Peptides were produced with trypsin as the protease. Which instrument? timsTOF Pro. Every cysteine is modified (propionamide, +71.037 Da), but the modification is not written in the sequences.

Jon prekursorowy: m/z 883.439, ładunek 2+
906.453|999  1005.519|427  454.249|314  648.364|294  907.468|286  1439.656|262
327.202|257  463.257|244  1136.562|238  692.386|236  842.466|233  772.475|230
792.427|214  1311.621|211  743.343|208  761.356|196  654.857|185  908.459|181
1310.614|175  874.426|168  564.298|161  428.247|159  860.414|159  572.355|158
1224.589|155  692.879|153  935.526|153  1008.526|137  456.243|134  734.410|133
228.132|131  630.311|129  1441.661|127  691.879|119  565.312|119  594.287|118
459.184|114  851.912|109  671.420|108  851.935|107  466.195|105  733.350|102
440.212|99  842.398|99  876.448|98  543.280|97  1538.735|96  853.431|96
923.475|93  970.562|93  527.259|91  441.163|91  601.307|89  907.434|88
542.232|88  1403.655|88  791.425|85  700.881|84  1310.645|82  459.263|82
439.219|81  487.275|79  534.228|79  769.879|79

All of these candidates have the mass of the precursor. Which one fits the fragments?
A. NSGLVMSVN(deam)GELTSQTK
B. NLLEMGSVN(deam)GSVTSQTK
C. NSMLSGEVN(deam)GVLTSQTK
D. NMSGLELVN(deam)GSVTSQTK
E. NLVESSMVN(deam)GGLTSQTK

Choose E, NLVESSMVN(deam)GGLTSQTK. Ion types: b and y; matched: 2 for A, 6 for B, 2 for C, 2 for D and 18 for E.

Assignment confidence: near certain, 99%
Ion assignments: {"463.26": "y_4", "564.30": "y_5", "734.41": "y_7", "791.43": "y_8", "906.45": "y_9", "1005.52": "y_10", "1136.56": "y_11", "1310.61": "y_13", "1439.66": "y_14", "1538.74": "y_15", "769.88": "y_15(2+)", "228.13": "b_2", "327.20": "b_3", "456.24": "b_4", "543.28": "b_5", "630.31": "b_6", "761.36": "b_7", "860.41": "b_8", "439.22": "b_4-NH3", "743.34": "b_7-H2O", "842.40": "b_8-H2O", "428.25": "a_4", "733.35": "a_7", "874.43": "precursor-H2O(2+)", "1311.62": "y_13 iso1"}